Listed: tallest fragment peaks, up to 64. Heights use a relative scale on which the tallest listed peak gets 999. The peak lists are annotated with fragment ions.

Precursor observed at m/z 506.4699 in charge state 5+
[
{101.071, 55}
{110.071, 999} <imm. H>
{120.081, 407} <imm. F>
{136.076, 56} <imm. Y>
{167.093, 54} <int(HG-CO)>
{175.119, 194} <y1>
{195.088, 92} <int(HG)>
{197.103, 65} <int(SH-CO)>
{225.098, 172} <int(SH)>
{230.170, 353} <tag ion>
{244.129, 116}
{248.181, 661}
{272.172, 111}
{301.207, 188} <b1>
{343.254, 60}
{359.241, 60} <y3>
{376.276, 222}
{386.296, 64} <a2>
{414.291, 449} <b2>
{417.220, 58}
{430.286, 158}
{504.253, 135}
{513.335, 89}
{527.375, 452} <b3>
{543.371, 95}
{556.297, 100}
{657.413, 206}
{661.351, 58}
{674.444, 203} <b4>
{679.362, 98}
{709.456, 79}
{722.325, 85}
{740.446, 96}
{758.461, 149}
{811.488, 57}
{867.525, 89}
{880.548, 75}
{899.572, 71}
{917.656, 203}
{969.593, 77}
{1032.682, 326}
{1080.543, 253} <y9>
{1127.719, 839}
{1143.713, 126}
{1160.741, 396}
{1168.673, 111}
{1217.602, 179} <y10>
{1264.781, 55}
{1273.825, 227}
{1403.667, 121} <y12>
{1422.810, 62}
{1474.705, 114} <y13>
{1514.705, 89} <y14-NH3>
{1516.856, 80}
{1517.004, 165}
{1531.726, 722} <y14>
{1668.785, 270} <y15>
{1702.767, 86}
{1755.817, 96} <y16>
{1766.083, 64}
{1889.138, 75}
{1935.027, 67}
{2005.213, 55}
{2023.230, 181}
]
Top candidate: (+229.16)-ALIFVSHGAGEHSGRYEELAR
Est. probability: 99%
Lower-ranked matches: n/a
PTMs: a TMT 6/10/11-plex tag on the N-terminus; Elemental formula: C109[13C]4H175N32[15N]O33; Precursor error: -0.1 ppm; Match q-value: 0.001; Source protein: Monoglyceride lipase (MGLL, Q99685); Position in protein: 43-63; Taxon: Homo sapiens; Observed mass: 2527.313 Da

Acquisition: This sample is of Homo sapiens origin. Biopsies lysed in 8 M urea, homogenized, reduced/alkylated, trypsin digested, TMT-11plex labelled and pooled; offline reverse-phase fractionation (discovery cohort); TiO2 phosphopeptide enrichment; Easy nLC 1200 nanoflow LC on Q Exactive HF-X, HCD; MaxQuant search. Sample details: material: esophageal biopsy; multiplexed: Barrett's esophagus, paired adjacent normal and non-Barrett's control biopsies. The digesting enzyme was trypsin. The spectra were recorded on Q Exactive HF-X. Note that fragments of known charge are reported as if singly charged.